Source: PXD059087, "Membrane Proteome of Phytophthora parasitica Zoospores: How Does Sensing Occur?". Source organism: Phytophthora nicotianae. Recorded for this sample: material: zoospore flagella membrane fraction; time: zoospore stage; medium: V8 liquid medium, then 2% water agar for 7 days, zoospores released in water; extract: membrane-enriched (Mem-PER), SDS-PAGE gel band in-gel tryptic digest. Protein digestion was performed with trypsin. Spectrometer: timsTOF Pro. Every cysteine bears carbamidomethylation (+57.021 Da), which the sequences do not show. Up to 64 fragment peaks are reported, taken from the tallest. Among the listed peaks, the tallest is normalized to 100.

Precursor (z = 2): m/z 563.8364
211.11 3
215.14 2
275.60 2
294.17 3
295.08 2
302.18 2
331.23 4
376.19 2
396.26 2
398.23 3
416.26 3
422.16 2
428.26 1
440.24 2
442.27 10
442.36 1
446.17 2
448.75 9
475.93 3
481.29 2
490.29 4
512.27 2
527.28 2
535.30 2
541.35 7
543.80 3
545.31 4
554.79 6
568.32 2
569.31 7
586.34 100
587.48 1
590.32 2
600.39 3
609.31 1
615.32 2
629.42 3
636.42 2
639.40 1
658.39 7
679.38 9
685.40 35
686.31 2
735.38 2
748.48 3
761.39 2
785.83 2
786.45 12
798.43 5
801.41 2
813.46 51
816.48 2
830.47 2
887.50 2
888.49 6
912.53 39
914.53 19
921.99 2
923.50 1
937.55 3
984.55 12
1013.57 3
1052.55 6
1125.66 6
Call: TLVQVPISNR (99%)
Chemical formula: C49H87N15O15 | Monoisotopic mass: 1125.6506 Da | Intensity explained: 56% | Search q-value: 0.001 | Measured neutral mass: 1125.658 Da | Order not fixed by the main ion series: T1-L2, P6-I7, S8-R10
Identified fragments:
376.19: y3
586.34: y5
685.40: y6
813.46: y7
912.53: y8
215.14: b2
442.27: b4
568.32: y5-H2O
569.31: y5-NH3
398.23: y7-H2O 2+